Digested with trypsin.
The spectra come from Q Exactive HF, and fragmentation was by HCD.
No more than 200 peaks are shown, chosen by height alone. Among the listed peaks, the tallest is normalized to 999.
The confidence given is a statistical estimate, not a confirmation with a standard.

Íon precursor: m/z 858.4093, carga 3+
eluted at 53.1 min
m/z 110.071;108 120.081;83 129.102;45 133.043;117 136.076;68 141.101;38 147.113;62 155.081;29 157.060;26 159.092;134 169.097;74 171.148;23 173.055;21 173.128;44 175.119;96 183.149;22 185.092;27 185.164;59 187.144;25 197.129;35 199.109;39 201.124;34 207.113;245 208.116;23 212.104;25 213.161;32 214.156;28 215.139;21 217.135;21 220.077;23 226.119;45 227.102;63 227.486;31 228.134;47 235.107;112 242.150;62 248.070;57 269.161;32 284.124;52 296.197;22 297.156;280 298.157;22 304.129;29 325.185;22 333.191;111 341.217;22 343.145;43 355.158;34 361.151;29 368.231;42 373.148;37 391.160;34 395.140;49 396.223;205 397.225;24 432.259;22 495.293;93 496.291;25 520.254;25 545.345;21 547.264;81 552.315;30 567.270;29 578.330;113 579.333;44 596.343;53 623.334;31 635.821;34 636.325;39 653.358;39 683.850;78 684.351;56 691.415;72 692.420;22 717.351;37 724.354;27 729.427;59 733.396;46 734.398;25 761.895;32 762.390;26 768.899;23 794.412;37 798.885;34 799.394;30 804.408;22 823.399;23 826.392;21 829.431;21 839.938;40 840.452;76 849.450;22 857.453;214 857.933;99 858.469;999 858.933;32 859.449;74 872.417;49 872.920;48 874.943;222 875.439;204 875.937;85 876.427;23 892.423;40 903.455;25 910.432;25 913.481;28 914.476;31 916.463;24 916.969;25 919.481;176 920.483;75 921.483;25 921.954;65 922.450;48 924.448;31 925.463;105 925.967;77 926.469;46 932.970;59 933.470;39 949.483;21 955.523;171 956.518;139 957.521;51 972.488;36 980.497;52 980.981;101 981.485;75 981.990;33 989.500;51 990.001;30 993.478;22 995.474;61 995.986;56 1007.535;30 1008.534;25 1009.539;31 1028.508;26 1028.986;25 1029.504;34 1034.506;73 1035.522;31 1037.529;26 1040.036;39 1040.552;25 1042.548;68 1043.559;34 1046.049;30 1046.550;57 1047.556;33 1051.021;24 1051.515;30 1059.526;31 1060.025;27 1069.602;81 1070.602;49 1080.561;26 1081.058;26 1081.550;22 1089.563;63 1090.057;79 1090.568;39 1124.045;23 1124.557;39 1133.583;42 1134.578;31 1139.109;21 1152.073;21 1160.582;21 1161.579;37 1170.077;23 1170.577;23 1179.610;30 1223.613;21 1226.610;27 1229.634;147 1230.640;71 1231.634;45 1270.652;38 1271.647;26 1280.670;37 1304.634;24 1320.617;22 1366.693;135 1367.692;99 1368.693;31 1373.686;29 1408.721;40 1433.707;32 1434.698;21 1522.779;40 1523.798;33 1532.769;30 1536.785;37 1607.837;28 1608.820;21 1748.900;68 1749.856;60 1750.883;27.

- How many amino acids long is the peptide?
  22 residues in total.

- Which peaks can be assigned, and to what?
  {"919.481": "y8", "110.071": "imm(H)", "175.119": "y1", "120.081": "imm(F)", "547.264": "y5", "920.483": "y8 M+1", "1034.506": "y9", "136.076": "imm(Y)", "921.954": "y15^2", "995.474": "y16^2", "872.417": "y14^2", "922.450": "y15^2 M+1", "872.920": "y14^2 M+1", "1133.583": "y10", "636.325": "y11^2 M+1", "717.351": "y12^2", "635.821": "y11^2", "798.885": "y13^2", "1433.707": "y12", "1134.578": "y10 M+1", "1059.526": "y17^2", "799.394": "y13^2 M+1", "1060.025": "y17^2 M+1", "921.483": "y8 M+2", "1124.045": "y18^2", "804.408": "y7-H2O", "1434.698": "y12 M+1", "173.055": "b2"}

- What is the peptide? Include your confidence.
  DGGPEQFVFYYHVDPFKPMSGR [strong]
Likely co-fragmented peptide: SFC(+57.02)SLQTPEGVHC(+57.02)LVGFTLTYR, 3+, precursor 858.08. Ions: b2 235.107, b3 395.140, y4 552.315, y5 653.358, y7 857.453, y8 956.518, y9 1069.602, y10 1229.634, y11 1366.693, y13 1522.779